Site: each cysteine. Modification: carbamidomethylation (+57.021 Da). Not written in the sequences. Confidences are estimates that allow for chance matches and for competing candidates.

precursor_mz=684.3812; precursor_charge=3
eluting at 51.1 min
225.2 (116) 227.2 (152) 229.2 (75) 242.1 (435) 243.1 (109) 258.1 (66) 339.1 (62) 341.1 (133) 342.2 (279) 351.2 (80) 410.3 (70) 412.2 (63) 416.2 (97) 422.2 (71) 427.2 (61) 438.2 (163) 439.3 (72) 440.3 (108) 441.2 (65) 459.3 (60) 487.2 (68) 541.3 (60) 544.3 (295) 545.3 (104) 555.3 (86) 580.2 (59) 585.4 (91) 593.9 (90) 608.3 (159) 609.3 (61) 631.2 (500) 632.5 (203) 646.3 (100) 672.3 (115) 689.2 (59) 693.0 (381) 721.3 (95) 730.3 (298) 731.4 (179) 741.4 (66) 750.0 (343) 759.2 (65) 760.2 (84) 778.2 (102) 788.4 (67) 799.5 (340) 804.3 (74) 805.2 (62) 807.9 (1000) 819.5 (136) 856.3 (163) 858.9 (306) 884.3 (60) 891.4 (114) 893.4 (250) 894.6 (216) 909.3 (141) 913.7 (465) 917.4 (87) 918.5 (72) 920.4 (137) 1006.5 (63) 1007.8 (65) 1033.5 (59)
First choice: LQPVPPGVAGELYVSGAGLAR
How sure: confident, 99%
Modified residues: none
Intensity explained: 46%
Protein match: Dimodular nonribosomal peptide synthase (dhbF, P45745)
Position in protein: 1862-1882
Protein's organism: Bacillus subtilis
Observed mass: 2050.122 Da
Labelled peaks: 807.9 -> y17++ | 631.2 -> y7 | 242.1 -> b2 | 750.0 -> y16-H2O++ | 730.3 -> y8 | 544.3 -> y6 | 342.2 -> y3-NH3 | 893.4 -> y9 | 731.4 -> y8 iso1 | 438.2 -> b4 | 341.1 -> y3-H2O | 672.3 -> b7-NH3 | 545.3 -> y6 iso1 | 416.2 -> y4 | 229.2 -> y2-NH3 | 487.2 -> y5 | 788.4 -> b8 | 1006.5 -> y10 | 339.1 -> b3

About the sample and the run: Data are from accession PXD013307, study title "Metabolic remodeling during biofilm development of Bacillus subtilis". Origin (species): Bacillus subtilis subsp. subtilis NCIB 3610 = ATCC 6051 = DSM 10. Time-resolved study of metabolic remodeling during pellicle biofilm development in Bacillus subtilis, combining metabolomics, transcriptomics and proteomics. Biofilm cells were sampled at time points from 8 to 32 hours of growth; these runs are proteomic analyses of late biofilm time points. Conditions of this sample: strain: NCIB 3610; material: pellicle biofilm cells; time: 32 h. Proteolysis was carried out with trypsin. Tandem mass spectra were obtained by HCD. Low-resolution MS/MS; allow 0.5 m/z on fragment masses.